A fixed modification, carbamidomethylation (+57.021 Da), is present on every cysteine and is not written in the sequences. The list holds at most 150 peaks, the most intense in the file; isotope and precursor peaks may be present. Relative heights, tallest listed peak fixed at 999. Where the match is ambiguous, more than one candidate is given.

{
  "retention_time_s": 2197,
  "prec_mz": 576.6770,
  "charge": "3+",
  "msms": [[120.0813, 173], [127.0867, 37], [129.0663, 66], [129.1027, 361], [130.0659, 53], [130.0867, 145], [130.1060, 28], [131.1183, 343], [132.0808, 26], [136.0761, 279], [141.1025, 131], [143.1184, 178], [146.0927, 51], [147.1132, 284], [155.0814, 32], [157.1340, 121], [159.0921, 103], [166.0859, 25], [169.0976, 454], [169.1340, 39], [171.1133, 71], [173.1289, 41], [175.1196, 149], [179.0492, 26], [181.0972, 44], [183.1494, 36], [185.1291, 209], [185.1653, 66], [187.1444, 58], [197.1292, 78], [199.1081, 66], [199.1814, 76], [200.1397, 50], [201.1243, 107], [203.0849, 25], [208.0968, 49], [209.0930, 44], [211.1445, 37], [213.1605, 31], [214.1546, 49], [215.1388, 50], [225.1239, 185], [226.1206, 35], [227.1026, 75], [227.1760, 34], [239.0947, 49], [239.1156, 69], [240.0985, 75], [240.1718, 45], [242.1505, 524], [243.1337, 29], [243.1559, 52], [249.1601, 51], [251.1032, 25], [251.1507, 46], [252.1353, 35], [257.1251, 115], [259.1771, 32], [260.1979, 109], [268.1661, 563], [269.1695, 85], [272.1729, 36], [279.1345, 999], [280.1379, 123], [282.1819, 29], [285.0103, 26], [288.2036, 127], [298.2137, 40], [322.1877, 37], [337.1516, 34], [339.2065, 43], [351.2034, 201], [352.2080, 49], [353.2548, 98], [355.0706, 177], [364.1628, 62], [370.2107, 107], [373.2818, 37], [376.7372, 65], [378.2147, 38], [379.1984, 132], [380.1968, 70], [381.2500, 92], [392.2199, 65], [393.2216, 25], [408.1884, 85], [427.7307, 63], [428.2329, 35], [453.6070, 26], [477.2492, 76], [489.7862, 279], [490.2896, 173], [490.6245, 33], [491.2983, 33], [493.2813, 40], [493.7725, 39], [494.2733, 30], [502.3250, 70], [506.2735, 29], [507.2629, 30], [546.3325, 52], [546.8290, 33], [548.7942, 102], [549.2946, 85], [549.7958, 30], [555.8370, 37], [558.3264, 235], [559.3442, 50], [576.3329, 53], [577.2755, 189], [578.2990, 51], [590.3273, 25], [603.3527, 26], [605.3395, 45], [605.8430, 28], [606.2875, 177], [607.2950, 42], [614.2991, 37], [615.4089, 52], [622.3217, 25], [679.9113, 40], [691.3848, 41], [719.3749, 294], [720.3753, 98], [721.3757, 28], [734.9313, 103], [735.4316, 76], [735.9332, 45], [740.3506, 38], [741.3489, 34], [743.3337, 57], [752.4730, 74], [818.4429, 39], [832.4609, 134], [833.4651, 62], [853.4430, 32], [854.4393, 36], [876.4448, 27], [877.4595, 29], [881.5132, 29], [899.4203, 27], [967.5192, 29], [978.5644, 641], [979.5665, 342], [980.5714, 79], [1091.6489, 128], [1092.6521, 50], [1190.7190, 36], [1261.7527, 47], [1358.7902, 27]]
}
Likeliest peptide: IQQPAVIPEHIEIIK 99%
Mods: none
Monoisotopic mass: 1726.9982 Da
Error: +6.4 ppm
Bond coverage: 13 of 14
Protein: Juvenile hormone binding protein (Q94607)
Order not shown by the fragments: I1-Q2
Fragment matches:
m/z 129.1027: y1-H2O
m/z 130.0867: y1-NH3
m/z 130.1060: y1-H2O 13C
m/z 147.1132: y1
m/z 187.1444: y3++
m/z 214.1546: a2
m/z 225.1239: b2-NH3
m/z 242.1505: b2
m/z 243.1559: b2 13C
m/z 260.1979: y2
m/z 268.1661: internal PAV
m/z 269.1695: internal PAV 13C
m/z 364.1628: internal PEH
m/z 370.2107: b3
m/z 373.2818: y3
m/z 376.7372: y6++
m/z 380.1968: internal EHI
m/z 381.2500: internal PAVI
m/z 453.6070: y12+++
m/z 477.2492: internal IPEH
m/z 489.7862: y8++
m/z 490.2896: y8++ 13C
m/z 493.2813: internal HIEI
m/z 502.3250: y4
m/z 546.3325: y9++
m/z 546.8290: y9++ 13C
m/z 548.7942: b10-NH3++
m/z 549.2946: b10-NH3++ 13C
m/z 549.7958: b10-NH3++ 13C2
m/z 605.3395: b11-NH3++
m/z 605.8430: b11-NH3++ 13C
m/z 606.2875: internal PEHIE
m/z 607.2950: internal PEHIE 13C
m/z 615.4089: y5
m/z 679.9113: y12++
m/z 719.3749: internal PEHIEI
m/z 720.3753: internal PEHIEI 13C
m/z 721.3757: internal PEHIEI 13C2
m/z 734.9313: y13-H2O++
m/z 735.4316: y13-H2O++ 13C
m/z 735.9332: y13-H2O++ 13C2
m/z 752.4730: y6
m/z 881.5132: y7
m/z 978.5644: y8
m/z 979.5665: y8 13C
m/z 980.5714: y8 13C2
m/z 1091.6489: y9
m/z 1092.6521: y9 13C
m/z 1190.7190: y10
m/z 1261.7527: y11

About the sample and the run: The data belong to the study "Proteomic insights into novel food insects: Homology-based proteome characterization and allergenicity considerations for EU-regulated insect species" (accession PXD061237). The sample: material: dried whole insect powder. Digest: trypsin. Acquisition was done on Q Exactive HF.